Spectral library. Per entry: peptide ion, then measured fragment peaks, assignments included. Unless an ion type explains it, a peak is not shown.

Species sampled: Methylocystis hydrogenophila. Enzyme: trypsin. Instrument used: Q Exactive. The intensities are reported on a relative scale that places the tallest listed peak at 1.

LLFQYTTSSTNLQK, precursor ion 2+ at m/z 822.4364
1142.569 (1.00) [b10]
979.506 (0.88) [y9]
227.175 (0.76) [b2]
120.081 (0.73) [F immonium]
276.134 (0.68) [FQ internal]
199.181 (0.64) [a2]
878.458 (0.47) [y8]
777.408 (0.37) [y7]
1270.629 (0.27) [y11]
1417.698 (0.27) [y12]
502.300 (0.21) [b4]
690.379 (0.20) [y6]
1253.606 (0.20) [y11-NH3]
129.102 (0.18) [y1-H2O]
374.244 (0.15) [b3]
136.076 (0.15) [Y immonium]
626.814 (0.12) [y11-H2O++]
147.113 (0.12) [y1]
603.348 (0.11) [y5]
389.216 (0.11) [LFQ internal]
275.172 (0.10) [y2]
439.198 (0.09) [FQY internal]
258.144 (0.08) [y2-NH3]
388.255 (0.08) [y3]
1125.553 (0.08) [b10-NH3]
1124.554 (0.07) [b10-H2O]
961.488 (0.07) [y9-H2O]
233.165 (0.07) [LF-CO internal]
292.129 (0.07) [QY internal]
962.475 (0.07) [y9-NH3]
665.365 (0.06) [b5]
130.086 (0.06) [y1-NH3]
257.161 (0.06) [y2-H2O]
552.282 (0.06) [LFQY internal]
261.160 (0.06) [LF internal]
700.843 (0.05) [y12-NH3++]
264.134 (0.05) [QY-CO internal]
648.336 (0.04) [b5-NH3]
860.443 (0.04) [y8-H2O]
How sure: 99%